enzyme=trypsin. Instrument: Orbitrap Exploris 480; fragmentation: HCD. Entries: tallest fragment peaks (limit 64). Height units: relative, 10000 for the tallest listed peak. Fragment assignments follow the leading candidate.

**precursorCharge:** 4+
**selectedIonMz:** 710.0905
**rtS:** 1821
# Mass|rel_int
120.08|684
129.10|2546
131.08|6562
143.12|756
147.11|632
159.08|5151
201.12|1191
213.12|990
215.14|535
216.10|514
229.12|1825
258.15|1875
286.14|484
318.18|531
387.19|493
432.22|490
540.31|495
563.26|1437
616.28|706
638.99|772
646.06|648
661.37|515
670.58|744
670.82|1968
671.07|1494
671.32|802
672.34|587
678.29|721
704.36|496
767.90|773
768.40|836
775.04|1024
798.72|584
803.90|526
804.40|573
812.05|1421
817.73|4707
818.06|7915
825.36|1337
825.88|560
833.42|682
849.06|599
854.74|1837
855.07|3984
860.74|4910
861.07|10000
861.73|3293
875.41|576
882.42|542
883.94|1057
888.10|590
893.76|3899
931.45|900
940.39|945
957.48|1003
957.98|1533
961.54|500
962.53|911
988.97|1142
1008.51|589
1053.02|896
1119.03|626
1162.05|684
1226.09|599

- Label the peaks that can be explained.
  [(147.11, "y1 +K"), (131.08, "y2^2 +N"), (318.18, "y3 +G"), (432.22, "y4 +N"), (563.26, "y5 +M"), (678.29, "y6 +D"), (825.36, "y7 +F"), (940.39, "y8 +D"), (616.28, "y10^2 +YK"), (931.45, "y15^2"), (988.97, "y16^2 +D"), (1053.02, "y17^2 +K"), (1162.05, "y19^2 +SM"), (775.04, "y19^3"), (798.72, "y20^3 +A"), (1226.09, "y21^2 +G"), (817.73, "y21^3"), (860.74, "y22^3 +E"), (893.76, "y23^3 +V"), (159.08, "b2 +SA"), (258.15, "b3 +V"), (387.19, "b4 +E"), (803.90, "b15^2"), (129.10, "y1-H2O"), (201.12, "internal-VE-CO"), (216.10, "internal-GAS"), (229.12, "internal-VE"), (286.14, "internal-VEG"), (120.08, "immonium F"), (804.40, "b15^2 isotope"), (818.06, "y21^3 isotope"), (861.07, "y22^3 isotope")]

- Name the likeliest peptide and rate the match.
  * SAVEGASMKDLVFRDYKDFDMNGNK: secure, 99%

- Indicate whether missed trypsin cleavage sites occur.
  n = 3; after K9, R14 and K17.